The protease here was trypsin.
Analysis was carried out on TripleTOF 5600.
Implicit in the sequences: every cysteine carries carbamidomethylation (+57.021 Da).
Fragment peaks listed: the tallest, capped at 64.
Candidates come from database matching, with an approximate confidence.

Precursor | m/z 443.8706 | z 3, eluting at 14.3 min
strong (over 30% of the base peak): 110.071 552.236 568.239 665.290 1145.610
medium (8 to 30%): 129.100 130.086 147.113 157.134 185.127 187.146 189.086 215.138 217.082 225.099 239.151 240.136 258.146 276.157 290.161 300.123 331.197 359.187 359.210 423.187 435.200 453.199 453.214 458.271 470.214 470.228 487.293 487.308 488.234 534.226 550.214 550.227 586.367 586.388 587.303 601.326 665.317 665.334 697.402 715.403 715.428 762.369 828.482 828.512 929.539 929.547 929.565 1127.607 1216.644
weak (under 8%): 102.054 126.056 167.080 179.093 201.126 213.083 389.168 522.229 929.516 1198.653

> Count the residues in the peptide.
Residue count: 11.

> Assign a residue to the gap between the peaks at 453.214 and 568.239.
Peak-to-peak difference 115.025; matches aspartate (D), residue mass 115.027.

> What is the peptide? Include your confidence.
HSIDDPIEM[+15.9949]EK, 0.99

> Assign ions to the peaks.
102.054 → imm(E)
110.071 → imm(H)
129.100 → y1-H2O
130.086 → y1-NH3
147.113 → y1
225.099 → b2
258.146 → y2-H2O
276.157 → y2
423.187 → y3
435.200 → b4-H2O
453.214 → b4
488.234 → y4-CH4SO
534.226 → y4-H2O
550.227 → b5-H2O
552.236 → y4
568.239 → b5
601.326 → y5-CH4SO
665.290 → b6
665.317 → y5
762.369 → y6

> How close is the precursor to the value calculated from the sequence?
By calculation the m/z is 443.8712, which means an error of -1.4 ppm.

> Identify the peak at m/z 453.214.
m/z: 453.214 | Ion: b4 | Description: the first 4 residues (HSID), charge 1+

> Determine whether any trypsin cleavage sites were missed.
Zero.